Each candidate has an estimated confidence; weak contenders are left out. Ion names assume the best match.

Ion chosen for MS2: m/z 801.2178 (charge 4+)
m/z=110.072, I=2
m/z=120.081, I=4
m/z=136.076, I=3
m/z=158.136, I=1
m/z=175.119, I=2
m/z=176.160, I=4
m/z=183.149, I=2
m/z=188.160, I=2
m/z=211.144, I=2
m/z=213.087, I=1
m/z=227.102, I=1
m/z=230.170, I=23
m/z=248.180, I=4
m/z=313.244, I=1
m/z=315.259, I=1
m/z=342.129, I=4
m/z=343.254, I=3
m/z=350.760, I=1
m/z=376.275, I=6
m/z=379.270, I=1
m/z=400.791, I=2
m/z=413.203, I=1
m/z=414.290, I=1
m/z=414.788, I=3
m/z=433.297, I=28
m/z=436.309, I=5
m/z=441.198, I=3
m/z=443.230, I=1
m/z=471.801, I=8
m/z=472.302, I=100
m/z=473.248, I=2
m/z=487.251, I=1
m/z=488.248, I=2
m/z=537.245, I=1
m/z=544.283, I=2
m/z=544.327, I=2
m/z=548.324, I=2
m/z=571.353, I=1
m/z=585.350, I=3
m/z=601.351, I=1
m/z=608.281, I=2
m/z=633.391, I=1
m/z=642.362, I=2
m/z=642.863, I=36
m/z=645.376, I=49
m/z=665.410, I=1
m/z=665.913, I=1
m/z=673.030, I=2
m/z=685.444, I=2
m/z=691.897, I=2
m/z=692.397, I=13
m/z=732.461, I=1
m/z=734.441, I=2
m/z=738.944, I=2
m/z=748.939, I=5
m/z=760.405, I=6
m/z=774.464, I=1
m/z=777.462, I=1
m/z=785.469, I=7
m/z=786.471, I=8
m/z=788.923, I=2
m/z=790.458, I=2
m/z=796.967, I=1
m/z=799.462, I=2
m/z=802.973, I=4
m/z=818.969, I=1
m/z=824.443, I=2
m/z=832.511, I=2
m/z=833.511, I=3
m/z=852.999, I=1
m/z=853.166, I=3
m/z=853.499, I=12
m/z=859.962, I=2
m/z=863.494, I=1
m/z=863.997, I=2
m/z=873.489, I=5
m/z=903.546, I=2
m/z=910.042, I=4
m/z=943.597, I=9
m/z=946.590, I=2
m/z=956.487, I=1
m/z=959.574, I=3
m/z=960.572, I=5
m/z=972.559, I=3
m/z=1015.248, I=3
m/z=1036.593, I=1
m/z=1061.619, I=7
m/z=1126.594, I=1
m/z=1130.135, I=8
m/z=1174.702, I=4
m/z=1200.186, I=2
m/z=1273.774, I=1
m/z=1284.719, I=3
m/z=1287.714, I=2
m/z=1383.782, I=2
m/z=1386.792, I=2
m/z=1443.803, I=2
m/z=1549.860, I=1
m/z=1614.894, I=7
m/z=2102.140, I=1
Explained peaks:
- 120.081: imm F
- 213.087: internal DP
- 227.102: internal PE
- 230.170: intact tag
- 315.259: a1
- 342.129: internal DPE
- 343.254: b1
- 350.760: b2 2+
- 376.275: y1
- 379.270: b3 2+
- 414.788: b4 2+
- 433.297: y2
- 441.198: internal PEDV
- 472.302: b5 2+
- 548.324: y3
- 585.350: b7 2+
- 601.351: internal K[+229.1629]GAD
- 633.391: internal GAFK[+229.1629]
- 642.863: b8 2+
- 645.376: y4
- 665.410: y8 2+
- 665.913: y8 2+ isotope
- 685.444: internal K[+229.1629]VLD
- 692.397: b9 2+
- 738.944: y9 2+
- 748.939: b10 2+
- 760.405: y5
- 774.464: y10 2+
- 790.458: b11-H2O 2+
- 796.967: parent-NH3 4+
- 799.462: b11 2+
- 802.973: y11 2+
- 818.969: b12-H2O 2+
- 853.166: b18 3+
- 853.499: y12 2+
- 863.494: b13 2+
- 863.997: b13 2+ isotope
- 873.489: y6
- 910.042: y13 2+
- 943.597: b5
- 959.574: y14 2+
- 972.559: y7
- 1130.135: y17 2+
- 1284.719: b8
- 1383.782: b9
Proposed peptide: [+229.1629]-LK[+229.1629]GADPEDVITGAFK[+229.1629]VLDPDGK[+229.1629] [secure]
Chemical formula: C134[13C]16H245N29[15N]4O42; Calculated monoisotopic mass: 3200.8468 Da; Matched intensity: 73%; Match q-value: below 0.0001; Protein match: Myosin light chain 11 (MYL11, A0A9L0RRT1); Protein positions: 121-142; Protein's organism: Equus caballus; Observed mass: 3200.842 Da

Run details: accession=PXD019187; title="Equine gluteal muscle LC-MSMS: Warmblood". This one is from Equus caballus. Sample conditions: strain: Warmblood; material: gluteus medius muscle; mixed groups: myofibrillar myopathy and control horses in one TMT10 set; extract: RIPA buffer protein extract, tryptic peptides. enzyme=trypsin. The data come from Q Exactive HF.